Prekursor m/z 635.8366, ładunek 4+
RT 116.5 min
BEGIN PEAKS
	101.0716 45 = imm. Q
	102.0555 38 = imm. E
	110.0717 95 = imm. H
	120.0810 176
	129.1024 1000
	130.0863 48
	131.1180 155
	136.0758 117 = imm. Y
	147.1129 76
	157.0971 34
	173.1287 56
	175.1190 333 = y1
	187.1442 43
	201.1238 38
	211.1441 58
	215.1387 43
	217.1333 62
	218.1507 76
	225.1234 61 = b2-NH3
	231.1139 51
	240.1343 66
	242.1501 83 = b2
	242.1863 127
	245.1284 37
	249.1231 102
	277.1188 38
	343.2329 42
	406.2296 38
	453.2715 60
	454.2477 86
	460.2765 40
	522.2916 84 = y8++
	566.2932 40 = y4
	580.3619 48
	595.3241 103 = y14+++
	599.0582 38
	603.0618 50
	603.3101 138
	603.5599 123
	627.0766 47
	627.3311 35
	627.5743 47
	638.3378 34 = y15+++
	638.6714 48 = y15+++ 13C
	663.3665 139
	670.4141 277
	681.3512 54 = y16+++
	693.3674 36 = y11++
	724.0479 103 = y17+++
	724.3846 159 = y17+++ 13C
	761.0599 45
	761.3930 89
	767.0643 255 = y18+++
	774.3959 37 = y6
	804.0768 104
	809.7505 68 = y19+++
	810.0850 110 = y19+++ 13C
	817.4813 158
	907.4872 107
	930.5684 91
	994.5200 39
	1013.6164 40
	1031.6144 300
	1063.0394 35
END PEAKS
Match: LQEKEELRELNDRLAHYIDR (99%)
Calculated mass: 2539.3143 Da | Bond coverage: 11 of 19 | Protein match: Lamin-B2 (LMNB2, Q03252) | Organism: Homo sapiens | Observed mass: 2539.317 Da | Order not fixed by the main ion series: L7-E9, L10-D12, R13-L14, A15-H16, Y17-D19

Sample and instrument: The sample was prepared from Homo sapiens. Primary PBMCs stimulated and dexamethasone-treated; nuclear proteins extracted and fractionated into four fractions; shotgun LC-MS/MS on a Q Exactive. Recorded for this sample: material: peripheral blood mononuclear cells; treatment: inflammatory stimulation plus dexamethasone; extract: nuclear proteins; method: Q Exactive LC-MS/MS. Cleaved with trypsin. Note that fragmentation was by HCD.